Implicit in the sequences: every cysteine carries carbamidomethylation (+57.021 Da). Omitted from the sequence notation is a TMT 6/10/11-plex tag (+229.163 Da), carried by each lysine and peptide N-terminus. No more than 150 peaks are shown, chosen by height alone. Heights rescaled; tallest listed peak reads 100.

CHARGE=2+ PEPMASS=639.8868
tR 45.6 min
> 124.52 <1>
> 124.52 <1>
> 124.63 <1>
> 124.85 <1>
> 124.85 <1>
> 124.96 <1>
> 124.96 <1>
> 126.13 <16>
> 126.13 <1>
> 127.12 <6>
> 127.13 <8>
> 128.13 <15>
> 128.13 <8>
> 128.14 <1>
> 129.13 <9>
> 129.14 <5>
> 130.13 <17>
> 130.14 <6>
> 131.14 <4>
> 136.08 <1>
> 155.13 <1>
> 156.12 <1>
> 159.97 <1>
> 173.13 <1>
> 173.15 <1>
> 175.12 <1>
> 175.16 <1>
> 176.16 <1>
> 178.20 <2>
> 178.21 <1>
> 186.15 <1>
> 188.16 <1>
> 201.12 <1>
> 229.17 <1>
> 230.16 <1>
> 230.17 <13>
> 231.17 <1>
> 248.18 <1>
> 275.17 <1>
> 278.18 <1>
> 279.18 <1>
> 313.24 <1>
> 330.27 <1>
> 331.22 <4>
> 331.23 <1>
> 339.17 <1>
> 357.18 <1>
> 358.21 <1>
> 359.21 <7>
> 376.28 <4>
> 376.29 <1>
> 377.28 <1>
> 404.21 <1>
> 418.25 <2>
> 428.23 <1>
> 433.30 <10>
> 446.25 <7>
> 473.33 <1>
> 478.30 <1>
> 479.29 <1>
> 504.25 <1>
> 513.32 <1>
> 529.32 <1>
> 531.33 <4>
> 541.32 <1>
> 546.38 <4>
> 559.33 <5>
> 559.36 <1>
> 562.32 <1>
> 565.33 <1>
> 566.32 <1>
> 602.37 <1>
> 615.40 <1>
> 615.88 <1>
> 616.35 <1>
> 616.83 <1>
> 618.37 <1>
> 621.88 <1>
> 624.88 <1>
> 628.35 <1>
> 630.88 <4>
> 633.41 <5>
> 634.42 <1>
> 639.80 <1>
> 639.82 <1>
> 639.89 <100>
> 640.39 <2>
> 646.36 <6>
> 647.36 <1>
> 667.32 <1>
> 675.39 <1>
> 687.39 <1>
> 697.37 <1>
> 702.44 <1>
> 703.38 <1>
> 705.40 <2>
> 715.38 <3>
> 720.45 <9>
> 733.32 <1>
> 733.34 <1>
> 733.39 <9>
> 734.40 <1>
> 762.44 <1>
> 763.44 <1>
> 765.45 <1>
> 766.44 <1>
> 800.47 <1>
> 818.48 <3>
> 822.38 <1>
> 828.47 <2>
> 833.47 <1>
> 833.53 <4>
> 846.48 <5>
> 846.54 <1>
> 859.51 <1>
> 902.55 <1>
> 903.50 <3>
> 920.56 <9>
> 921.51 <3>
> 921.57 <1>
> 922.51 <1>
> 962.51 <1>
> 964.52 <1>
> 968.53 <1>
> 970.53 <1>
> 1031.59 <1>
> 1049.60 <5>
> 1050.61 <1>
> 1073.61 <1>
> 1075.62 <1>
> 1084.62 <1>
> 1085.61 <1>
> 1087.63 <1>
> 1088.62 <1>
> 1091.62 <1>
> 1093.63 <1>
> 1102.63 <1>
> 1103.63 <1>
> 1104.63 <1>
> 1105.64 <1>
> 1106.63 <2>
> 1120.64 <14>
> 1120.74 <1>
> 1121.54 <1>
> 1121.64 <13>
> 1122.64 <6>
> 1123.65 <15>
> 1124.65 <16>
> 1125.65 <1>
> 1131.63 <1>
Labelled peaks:
376.28 y1 +K
433.30 y2 +G
546.38 y3 +I
633.41 y4 +S
720.45 y5 +S
833.53 y6 +L
920.56 y7 +S
359.21 b1 +E
446.25 b2 +S
559.33 b3 +L
646.36 b4 +S
733.39 b5 +S
846.48 b6 +I
903.50 b7 +G
615.40 y4-H2O
702.44 y5-H2O
902.55 y7-H2O
428.23 b2-H2O
541.32 b3-H2O
628.35 b4-H2O
715.38 b5-H2O
828.47 b6-H2O
331.22 a1
418.25 a2
531.33 a3
618.37 a4
705.40 a5
818.48 a6
630.88 prec-H2O++
639.89 prec++
173.13 internal SL-CO
201.12 internal SL
230.17 cleaved tag
126.13 tag reporter
126.13 tag reporter
127.12 tag reporter
127.13 tag reporter
128.13 tag reporter
128.13 tag reporter
128.14 tag reporter
129.13 tag reporter
129.14 tag reporter
130.13 tag reporter
130.14 tag reporter
131.14 tag reporter
231.17 cleaved tag 13C
377.28 y1 13C
634.42 y4 13C
640.39 prec++ 13C
647.36 b4 13C
734.40 b5 13C
921.57 y7 13C
First choice: ESLSSIGK
ID confidence: 99%
Mods: only the fixed ones
Formula: C50[13C]8H101N11[15N]2O18
Precursor error: -0.5 ppm
Matched intensity: 75%
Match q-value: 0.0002
Protein: Protein FAM136A (Fam136a, Q9CR98)
Observed mass: 1277.759 Da
Residues whose order the peaks leave open: none

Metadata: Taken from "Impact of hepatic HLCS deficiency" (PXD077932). Species of origin: Mus musculus. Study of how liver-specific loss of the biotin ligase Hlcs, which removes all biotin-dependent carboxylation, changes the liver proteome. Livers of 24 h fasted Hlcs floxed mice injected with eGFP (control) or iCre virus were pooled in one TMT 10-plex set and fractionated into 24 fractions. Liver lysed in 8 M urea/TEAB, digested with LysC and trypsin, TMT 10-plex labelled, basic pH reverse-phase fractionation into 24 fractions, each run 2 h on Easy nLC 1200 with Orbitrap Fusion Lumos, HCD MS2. Experimental condition: run type: fraction series; material: liver; genotype: Hlcs floxed; time: 24 h fasted; tmt mix: eGFP-injected control and iCre-injected Hlcs liver knockout; fraction: 4. Digestion of the proteins employed trypsin. Acquired on Orbitrap Fusion Lumos with HCD.